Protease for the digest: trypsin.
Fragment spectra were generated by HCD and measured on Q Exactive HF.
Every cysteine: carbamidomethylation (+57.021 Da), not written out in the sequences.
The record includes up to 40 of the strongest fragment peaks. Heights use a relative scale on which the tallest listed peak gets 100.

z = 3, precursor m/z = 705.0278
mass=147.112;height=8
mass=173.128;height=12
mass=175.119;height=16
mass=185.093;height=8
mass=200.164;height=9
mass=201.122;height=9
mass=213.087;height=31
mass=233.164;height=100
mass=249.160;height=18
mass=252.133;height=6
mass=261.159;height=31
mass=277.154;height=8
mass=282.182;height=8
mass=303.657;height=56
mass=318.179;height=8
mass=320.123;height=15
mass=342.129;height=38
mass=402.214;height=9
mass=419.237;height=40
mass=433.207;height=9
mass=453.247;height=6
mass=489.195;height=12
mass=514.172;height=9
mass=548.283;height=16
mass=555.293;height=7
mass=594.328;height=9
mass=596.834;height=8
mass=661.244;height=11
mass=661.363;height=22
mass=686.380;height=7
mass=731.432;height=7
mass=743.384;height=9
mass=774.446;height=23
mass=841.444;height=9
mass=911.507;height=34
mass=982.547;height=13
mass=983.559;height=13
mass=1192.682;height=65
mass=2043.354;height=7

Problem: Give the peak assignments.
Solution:
175.12,y1 +R
419.24,y3 +PF
548.28,y4 +E
661.36,y5 +L
774.45,y6 +L
911.51,y7 +H
982.55,y8 +A
1192.68,y10 +PL
596.83,y10 2+
261.16,b2 +LF
318.18,b3 +G
433.21,b4 +D
402.21,y3-NH3
233.16,a2
185.09,int. DP-CO
213.09,int. DP
282.18,int. PLA
320.12,int. FGD
342.13,int. PDE
489.20,int. PDEF
983.56,y8 iso1

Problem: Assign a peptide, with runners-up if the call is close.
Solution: LFGDPDEFPLAHLLEPFR [almost certain]

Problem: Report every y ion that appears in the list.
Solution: y1, y3, y4, y5, y6, y7, y8 and y10.